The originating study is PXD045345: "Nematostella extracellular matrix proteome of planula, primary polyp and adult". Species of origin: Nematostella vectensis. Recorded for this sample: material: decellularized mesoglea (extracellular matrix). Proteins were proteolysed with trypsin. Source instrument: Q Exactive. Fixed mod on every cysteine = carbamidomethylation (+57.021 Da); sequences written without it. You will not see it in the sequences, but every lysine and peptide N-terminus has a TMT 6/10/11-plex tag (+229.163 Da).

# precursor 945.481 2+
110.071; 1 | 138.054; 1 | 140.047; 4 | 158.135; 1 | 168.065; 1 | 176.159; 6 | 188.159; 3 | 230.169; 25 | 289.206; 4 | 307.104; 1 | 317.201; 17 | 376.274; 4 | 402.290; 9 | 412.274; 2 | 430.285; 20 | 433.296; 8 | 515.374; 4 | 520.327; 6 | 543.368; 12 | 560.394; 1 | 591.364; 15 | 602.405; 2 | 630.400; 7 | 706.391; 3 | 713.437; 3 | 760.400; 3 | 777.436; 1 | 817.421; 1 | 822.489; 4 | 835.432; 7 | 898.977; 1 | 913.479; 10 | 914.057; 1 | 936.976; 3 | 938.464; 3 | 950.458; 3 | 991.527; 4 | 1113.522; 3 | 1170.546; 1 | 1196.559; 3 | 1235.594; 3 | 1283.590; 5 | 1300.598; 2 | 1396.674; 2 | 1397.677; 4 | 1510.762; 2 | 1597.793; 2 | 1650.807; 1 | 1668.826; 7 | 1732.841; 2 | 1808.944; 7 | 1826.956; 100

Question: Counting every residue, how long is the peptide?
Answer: Its length is 13 residues.

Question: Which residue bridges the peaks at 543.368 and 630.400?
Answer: The two peaks differ by 87.032; this matches serine (S), residue mass 87.032.

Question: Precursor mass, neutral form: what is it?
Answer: Mass (neutral) 1888.947 Da, computed as (m/z − 1.00728) × 2.

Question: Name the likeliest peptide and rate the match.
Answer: SIISM(+15.99)YDEDASGK 0.99

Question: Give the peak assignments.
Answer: cleaved tag at 230.169, a1 at 289.206, b1 at 317.201, y1 at 376.274, a2 at 402.290, b2-H2O at 412.274, b2 at 430.285, y2 at 433.296, a3 at 515.374, y3 at 520.327, b3 at 543.368, y4 at 591.364, a4 at 602.405, b4 at 630.400, y5 at 706.391, b5-CH4SO at 713.437, b5 at 777.436, y6-H2O at 817.421, y6 at 835.432, prec-CH4SO^2+ at 913.479, y7 at 950.458, b7-CH4SO at 991.527, y8 at 1113.522, y9-CH4SO at 1196.559, b9-CH4SO at 1235.594, y10-CH4SO at 1283.590, y11-CH4SO at 1396.674

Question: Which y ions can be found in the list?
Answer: y1, y2, y3, y4, y5, y6, y7 and y8.